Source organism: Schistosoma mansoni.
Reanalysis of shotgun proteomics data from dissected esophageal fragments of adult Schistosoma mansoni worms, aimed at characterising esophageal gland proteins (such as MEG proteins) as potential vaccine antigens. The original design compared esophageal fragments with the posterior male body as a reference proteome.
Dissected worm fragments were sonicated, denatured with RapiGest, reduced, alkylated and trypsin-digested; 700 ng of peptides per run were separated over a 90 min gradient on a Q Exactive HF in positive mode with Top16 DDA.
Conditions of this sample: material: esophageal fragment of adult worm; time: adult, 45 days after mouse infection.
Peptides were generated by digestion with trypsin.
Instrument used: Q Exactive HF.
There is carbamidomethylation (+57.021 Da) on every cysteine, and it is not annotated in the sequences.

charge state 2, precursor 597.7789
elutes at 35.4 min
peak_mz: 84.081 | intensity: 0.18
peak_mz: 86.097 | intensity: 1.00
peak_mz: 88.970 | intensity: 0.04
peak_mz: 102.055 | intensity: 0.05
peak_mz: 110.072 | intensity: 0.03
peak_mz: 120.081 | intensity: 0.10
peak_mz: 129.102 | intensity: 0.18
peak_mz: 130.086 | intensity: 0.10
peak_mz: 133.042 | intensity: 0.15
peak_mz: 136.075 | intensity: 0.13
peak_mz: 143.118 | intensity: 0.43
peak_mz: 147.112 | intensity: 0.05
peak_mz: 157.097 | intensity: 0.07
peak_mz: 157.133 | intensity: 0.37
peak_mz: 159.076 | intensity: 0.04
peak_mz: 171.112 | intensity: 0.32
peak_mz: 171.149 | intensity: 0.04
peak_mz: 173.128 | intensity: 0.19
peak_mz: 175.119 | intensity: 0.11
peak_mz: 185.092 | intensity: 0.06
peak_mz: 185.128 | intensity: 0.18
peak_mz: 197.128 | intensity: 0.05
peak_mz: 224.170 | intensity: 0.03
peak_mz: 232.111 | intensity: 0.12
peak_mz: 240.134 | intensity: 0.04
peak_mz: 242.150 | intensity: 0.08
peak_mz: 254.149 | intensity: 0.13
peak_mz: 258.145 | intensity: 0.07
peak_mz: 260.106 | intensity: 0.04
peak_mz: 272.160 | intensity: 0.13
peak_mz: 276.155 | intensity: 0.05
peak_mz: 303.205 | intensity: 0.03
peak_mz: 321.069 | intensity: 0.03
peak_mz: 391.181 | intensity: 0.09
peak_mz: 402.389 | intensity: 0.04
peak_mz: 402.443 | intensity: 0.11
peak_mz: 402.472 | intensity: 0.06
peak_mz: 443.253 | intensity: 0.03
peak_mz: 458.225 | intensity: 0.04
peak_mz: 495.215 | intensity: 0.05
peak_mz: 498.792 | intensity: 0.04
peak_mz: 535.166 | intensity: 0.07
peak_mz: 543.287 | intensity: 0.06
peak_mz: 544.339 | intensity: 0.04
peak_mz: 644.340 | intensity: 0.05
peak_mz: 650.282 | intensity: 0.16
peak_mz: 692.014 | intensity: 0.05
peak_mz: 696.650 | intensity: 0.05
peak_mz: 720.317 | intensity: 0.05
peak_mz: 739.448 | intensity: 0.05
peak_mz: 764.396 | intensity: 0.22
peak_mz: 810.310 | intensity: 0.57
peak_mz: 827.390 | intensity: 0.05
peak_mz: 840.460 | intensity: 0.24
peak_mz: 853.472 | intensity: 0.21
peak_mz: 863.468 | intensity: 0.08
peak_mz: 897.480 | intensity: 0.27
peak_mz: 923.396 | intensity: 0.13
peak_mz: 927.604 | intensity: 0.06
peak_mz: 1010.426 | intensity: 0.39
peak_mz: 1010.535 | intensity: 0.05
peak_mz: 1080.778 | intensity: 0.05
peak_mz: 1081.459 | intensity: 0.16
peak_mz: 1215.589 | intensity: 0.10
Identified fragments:
y1: 147.112
y2: 276.155
y3: 391.181
y5: 650.282
y6: 810.310
y7: 923.396
y8: 1010.426
y9: 1081.459
b2: 185.128
b3: 272.160
y1-18: 129.102
y1-17: 130.086
y2-18: 258.145
b3-18: 254.149
a2: 157.133
internal-AS: 159.076
internal-CV-28: 232.111
internal-CV: 260.106
internal-CC: 321.069
internal-CCVD: 535.166
imm(K-17): 84.081
imm(L/I): 86.097
imm(E): 102.055
imm(C(cam)): 133.042
What it could be:
- LASLCCVDEK (99%)
Formula: C48H83N13O18S2
Protein: Protein regulator of cytokinesis 1 (A0A5K4F169)
Protein positions: 403-412
Species: Schistosoma mansoni
Stretches of unproven order: C6-V7